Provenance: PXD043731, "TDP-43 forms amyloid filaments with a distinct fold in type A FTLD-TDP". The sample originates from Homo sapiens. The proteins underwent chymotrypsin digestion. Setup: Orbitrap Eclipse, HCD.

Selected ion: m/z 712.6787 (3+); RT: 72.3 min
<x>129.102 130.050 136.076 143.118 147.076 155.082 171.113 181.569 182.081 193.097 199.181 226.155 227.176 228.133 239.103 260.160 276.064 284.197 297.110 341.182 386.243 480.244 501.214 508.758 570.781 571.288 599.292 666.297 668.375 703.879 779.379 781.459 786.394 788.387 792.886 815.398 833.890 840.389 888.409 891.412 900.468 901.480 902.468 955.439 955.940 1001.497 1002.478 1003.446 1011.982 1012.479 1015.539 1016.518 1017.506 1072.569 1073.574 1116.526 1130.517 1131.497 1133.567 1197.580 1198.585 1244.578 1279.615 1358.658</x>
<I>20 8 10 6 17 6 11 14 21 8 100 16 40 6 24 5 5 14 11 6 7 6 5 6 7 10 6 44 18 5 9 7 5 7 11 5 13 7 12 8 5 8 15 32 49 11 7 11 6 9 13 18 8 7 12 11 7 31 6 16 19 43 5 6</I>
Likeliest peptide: LLGADGGC(cam)ITRQDLPKDC(cam)F, probability 90%
PTMs: carbamidomethylation on C8 and carbamidomethylation on C18; Calculated monoisotopic mass: 2135.0140 Da; Mass error: +0.1 ppm; Explained intensity: 39%; Bond coverage: 8 of 18; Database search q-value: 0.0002; Species: Homo sapiens; Order taken from the database: G6-I9, T10-D13, P15-F19
Fragment annotation:
  199.18 a2
  227.18 b2
  284.20 b3
  341.18 internal-PKD
  501.21 internal-PKDC(cam)
  666.30 y5
  779.38 y6
  833.89 y14++
  891.41 y15++
  955.44 y17++
  955.94 y17++ iso1
  1003.45 y18-NH3++
  1011.98 y18++
  1012.48 y18++ iso1
  1279.62 y10